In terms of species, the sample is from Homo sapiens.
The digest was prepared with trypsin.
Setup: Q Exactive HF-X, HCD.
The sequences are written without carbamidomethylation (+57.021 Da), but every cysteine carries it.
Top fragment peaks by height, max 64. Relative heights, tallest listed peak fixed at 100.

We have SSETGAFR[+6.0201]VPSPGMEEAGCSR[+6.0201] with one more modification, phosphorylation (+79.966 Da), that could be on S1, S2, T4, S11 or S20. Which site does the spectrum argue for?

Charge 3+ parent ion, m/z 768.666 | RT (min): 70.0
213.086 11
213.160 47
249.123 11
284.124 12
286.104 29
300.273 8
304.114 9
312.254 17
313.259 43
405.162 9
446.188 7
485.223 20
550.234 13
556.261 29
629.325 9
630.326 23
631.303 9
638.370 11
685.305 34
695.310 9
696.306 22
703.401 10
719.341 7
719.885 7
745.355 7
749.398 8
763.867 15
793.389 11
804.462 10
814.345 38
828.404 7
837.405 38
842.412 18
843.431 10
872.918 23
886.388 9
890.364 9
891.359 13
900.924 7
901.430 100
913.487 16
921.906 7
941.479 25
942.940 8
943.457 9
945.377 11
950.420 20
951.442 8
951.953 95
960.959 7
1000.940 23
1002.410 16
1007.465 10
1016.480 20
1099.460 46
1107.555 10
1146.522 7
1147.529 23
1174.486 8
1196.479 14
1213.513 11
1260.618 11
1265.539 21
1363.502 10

A modification at S11 accounts for b8 at 842.412, b9 at 941.479 and y17^2 at 950.420, whereas one at T4 does not. The assignment to S11 agrees with b9 at 941.479, y17^2 at 950.420 and y18^2 at 1000.940, while the assignment to S2 does not. Placement on S11 fits y6 at 685.305, y7 at 814.345 and y10 at 1099.460; placement on S20 does not. The peptide is SSETGAFR[+6.0201]VPS[+79.9663]PGMEEAGCSR[+6.0201], with the modification on S11.

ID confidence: secure
Assigned peaks:
y4 485.223
y5 +A 556.261
y6 +E 685.305
y7 +E 814.345
y9 +GM 1002.410
y10 +P 1099.460
y10^2 550.234
y12 +PS[+79.9663] 1363.502
y15^2 +FR[+6.0201]V 886.388
y16^2 +A 921.906
y17^2 +G 950.420
y18^2 +T 1000.940
b3 +SSE 304.114
b4 +T 405.162
b8 842.412
b9 +V 941.479
y12-H3PO4 1265.539
y14-H3PO4^2 763.867
y15-H3PO4^2 837.405
y16-H3PO4^2 872.918
y17-H3PO4^2 901.430
y18-H3PO4^2 951.953
y19-H3PO4^2 1016.480
b3-H2O 286.104
b11-H3PO4 1107.555
a9 913.487